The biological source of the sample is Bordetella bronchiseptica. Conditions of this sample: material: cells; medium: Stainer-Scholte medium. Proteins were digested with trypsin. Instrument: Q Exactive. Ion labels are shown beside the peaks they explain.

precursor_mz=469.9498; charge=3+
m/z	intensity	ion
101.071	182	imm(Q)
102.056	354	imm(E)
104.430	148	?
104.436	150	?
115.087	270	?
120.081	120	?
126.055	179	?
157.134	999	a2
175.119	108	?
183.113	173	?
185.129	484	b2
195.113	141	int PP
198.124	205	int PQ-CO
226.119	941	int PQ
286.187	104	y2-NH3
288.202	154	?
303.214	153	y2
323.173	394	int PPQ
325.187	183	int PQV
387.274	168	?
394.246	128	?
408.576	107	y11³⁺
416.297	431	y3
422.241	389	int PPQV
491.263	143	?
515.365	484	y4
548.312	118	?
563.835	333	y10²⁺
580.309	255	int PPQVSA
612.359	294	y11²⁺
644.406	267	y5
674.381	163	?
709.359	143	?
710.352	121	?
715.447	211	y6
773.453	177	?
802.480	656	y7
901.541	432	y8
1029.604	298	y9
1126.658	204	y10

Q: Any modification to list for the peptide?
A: None to report.

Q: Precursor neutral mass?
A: 1406.828 Da, obtained as 3 × (m/z − 1.00728).

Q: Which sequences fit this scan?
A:
1. LAPPQVSAEVLRK	confident, 99%